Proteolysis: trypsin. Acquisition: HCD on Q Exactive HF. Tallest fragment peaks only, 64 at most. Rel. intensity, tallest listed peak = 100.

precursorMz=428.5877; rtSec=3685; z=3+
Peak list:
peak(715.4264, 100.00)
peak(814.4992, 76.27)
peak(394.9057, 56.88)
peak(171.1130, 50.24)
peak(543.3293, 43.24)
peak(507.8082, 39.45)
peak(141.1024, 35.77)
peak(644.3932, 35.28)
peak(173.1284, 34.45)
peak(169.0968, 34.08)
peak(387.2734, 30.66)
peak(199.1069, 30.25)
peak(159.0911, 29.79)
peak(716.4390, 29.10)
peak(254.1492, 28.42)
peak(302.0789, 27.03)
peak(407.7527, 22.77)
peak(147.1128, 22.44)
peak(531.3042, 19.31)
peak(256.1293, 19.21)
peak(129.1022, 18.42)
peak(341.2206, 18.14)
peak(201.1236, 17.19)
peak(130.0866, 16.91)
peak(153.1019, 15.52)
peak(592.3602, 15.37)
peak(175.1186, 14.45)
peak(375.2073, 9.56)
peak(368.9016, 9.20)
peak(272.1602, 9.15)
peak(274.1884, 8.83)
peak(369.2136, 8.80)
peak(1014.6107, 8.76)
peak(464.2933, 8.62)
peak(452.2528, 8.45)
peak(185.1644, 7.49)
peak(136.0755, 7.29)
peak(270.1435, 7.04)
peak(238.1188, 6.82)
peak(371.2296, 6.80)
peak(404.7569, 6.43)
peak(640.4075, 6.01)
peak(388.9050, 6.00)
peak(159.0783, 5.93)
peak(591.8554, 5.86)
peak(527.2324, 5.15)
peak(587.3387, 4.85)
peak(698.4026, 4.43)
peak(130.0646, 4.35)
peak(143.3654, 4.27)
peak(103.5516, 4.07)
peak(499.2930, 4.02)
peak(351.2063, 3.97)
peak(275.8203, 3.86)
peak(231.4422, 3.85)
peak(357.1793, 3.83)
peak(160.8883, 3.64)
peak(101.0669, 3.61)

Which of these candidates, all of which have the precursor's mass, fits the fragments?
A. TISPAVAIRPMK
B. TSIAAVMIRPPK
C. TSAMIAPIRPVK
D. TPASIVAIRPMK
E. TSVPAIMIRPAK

Answer: D

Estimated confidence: confident, 99%
What each peak is: {"y1-H2O": 129.1022, "y1-NH3": 130.0866, "internal PA-CO": 141.1024, "y1": 147.1128, "internal AS": 159.0783, "internal PA": 169.0968, "a2": 171.1130, "internal SI-CO": 173.1284, "b2": 199.1069, "internal SI": 201.1236, "internal PAS-H2O": 238.1188, "internal ASI-H2O": 254.1492, "internal PAS": 256.1293, "b3": 270.1435, "internal ASI": 272.1602, "b4": 357.1793, "internal PASI": 369.2136, "internal ASIV": 371.2296, "y3": 375.2073, "y11³⁺": 394.9057, "y7²⁺": 407.7527, "b5-H2O": 452.2528, "y8²⁺": 464.2933, "y9-NH3²⁺": 499.2930, "y9²⁺": 507.8082, "y4": 531.3042, "y10²⁺": 543.3293, "y11²⁺": 591.8554, "y5": 644.3932, "y6-NH3": 698.4026, "y6": 715.4264, "y7": 814.4992, "y9": 1014.6107}